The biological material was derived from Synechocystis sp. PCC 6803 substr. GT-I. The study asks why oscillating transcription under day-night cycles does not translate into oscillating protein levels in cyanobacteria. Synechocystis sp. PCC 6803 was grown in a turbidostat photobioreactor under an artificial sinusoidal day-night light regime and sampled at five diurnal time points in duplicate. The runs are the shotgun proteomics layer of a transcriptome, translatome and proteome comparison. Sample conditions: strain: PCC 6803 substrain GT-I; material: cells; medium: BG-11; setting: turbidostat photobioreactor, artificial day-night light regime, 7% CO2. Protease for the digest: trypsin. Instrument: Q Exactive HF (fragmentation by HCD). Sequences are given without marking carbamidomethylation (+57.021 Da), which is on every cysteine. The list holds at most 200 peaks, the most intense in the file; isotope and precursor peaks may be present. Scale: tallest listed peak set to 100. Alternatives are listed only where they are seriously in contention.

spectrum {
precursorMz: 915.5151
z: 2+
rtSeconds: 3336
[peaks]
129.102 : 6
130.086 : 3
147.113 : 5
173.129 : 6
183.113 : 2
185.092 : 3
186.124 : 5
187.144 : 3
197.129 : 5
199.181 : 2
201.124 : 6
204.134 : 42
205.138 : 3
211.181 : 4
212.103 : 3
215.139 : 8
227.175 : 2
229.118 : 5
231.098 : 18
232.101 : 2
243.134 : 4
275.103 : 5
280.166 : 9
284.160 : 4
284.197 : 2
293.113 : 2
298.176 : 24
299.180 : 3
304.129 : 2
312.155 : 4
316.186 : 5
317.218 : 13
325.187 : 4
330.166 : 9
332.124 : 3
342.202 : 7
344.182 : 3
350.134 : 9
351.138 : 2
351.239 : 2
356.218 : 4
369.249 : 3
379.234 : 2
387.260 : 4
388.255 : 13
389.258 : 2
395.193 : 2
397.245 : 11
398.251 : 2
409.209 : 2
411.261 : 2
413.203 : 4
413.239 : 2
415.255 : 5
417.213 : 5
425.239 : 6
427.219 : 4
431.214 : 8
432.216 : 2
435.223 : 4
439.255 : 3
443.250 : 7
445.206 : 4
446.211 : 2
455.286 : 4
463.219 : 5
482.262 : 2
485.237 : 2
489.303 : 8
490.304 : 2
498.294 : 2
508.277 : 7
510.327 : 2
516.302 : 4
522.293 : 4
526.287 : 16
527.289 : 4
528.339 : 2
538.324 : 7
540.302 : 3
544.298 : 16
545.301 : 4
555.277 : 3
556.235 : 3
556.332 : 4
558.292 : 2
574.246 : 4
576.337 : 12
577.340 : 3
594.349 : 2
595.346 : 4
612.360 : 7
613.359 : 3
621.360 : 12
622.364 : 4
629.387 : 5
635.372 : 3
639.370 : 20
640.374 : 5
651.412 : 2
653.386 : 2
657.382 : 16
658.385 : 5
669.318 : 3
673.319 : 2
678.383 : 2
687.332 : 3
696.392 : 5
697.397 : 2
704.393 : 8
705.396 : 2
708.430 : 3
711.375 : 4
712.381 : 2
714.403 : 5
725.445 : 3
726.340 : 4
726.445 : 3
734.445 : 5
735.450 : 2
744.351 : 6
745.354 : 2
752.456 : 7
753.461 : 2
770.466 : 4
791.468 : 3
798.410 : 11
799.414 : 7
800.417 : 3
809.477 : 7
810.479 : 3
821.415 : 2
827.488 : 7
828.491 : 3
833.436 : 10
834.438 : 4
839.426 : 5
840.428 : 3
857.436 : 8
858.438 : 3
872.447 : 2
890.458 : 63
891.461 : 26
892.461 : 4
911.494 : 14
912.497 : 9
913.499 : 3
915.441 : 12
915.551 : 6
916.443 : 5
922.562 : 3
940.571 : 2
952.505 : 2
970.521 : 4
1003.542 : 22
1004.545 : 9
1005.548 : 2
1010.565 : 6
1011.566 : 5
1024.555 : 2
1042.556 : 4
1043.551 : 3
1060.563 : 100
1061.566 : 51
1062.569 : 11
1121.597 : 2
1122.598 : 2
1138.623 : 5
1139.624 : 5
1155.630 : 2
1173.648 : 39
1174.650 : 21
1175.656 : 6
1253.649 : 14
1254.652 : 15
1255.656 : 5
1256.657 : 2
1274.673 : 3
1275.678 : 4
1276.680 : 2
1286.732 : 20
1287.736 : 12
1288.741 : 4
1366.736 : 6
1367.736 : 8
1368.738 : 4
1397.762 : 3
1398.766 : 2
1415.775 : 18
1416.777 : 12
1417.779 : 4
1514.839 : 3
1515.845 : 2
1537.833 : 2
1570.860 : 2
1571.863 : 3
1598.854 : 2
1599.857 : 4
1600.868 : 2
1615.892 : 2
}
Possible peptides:
1. LTTVELLGLGEQSTAIGK - near certain
PTMs: none | Calculated monoisotopic mass: 1829.0146 Da | Error: +0.6 ppm | Share of listed intensity explained: 65% | Source protein: Probable cytosol aminopeptidase (pepA, P73971) | Location: 152-169 | Organism: Synechocystis sp. | Precursor neutral mass: 1829.016 Da | Stretches of unproven order: L1-T2
Interpreted peaks: y1+ (147.113), y2+ (204.134), y3+ (317.218), y4+ (388.255), y5+ (489.303), y6+ (576.337), y7+ (704.393), y8+ (833.436), y9+ (890.458), y10+ (1003.542), y11+ (1060.563), y12+ (1173.648), y13+ (1286.732), y14+ (1415.775), y15+ (1514.839), y16+ (1615.892), b2+ (215.139), b3+ (316.186), b4+ (415.255), b5+ (544.298), b6+ (657.382), b7+ (770.466), b8+ (827.488), b9+ (940.571), y1-H2O+ (129.102), y1-NH3+ (130.086), y2-H2O+ (186.124), y9-H2O+ (872.447), y11-H2O+ (1042.556), y12-H2O+ (1155.630), y14-H2O+ (1397.762), y16-NH3+ (1598.854), b2-H2O+ (197.129), b3-H2O+ (298.176), b4-H2O+ (397.245), b5-H2O+ (526.287), b6-H2O+ (639.370), b7-H2O+ (752.456), b8-H2O+ (809.477), b9-H2O+ (922.562), a2+ (187.144), a4+ (387.260), a5+ (516.302), a6+ (629.387), int(TV-CO) (173.129), int(TV-H2O) (183.113), int(LL-CO) (199.181), int(TV) (201.124), int(LL) (227.175), int(VE) (229.118), int(EL) (243.134), int(LLG) (284.197), int(TVE-H2O) (312.155), int(TVE) (330.166), int(VEL) (342.202), int(ELL) (356.218), int(ELLG) (413.239), int(TTVE) (431.214), int(TVEL) (443.250), int(VELL) (455.286), y2+ 13C (205.138), b3-H2O+ 13C (299.180), y4+ 13C (389.258), b4-H2O+ 13C (398.251), int(TTVE) 13C (432.216), y5+ 13C (490.304), b5-H2O+ 13C (527.289), b5+ 13C (545.301), y6+ 13C (577.340), b6-H2O+ 13C (640.374), b6+ 13C (658.385), y7+ 13C (705.396), b7-H2O+ 13C (753.461), b8-H2O+ 13C (810.479), b8+ 13C (828.491), y8+ 13C (834.438), y9+ 13C (891.461), y9+ 13C2 (892.461), y10+ 13C (1004.545), y10+ 13C2 (1005.548), y11-H2O+ 13C (1043.551), y11+ 13C (1061.566), y11+ 13C2 (1062.569), y12+ 13C (1174.650), y12+ 13C2 (1175.656), y13+ 13C (1287.736), y13+ 13C2 (1288.741), y14-H2O+ 13C (1398.766), y14+ 13C (1416.777), y14+ 13C2 (1417.779), y15+ 13C (1515.845), y16-NH3+ 13C (1599.857), y16-NH3+ 13C2 (1600.868)